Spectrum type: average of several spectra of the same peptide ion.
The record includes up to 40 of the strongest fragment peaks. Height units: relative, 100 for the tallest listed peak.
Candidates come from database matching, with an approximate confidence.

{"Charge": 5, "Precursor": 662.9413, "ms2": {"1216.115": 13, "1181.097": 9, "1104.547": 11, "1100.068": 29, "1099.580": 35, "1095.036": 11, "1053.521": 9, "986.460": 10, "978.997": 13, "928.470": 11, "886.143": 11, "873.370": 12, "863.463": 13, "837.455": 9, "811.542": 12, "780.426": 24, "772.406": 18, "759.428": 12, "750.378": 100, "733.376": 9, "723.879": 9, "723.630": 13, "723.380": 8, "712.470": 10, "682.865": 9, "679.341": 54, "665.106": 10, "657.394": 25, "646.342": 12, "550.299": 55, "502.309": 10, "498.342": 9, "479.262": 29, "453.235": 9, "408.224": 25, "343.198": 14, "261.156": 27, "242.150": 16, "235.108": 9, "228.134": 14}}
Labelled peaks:
| m/z | ion |
|---|---|
| 750.378 | y7 |
| 550.299 | y5 |
| 679.341 | y6 |
| 479.262 | y4 |
| 261.156 | y2 |
| 408.224 | y3 |
| 242.150 | b3 |
| 343.198 | b4 |
| 863.463 | y8 |
| 1181.097 | b21 2+ |
| 733.376 | b20 3+ |
Best hit: AGLTFLVDLIKNKHMNADTDYSIAEAAFNK
Match confidence: very likely
Backbone bonds with an ion: 11 of 29; Taxon: Escherichia coli; Order not shown by the fragments: A1-L3, F5-D20, N29-K30

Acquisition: Sample species: Escherichia coli. Fragmentation was carried out by HCD.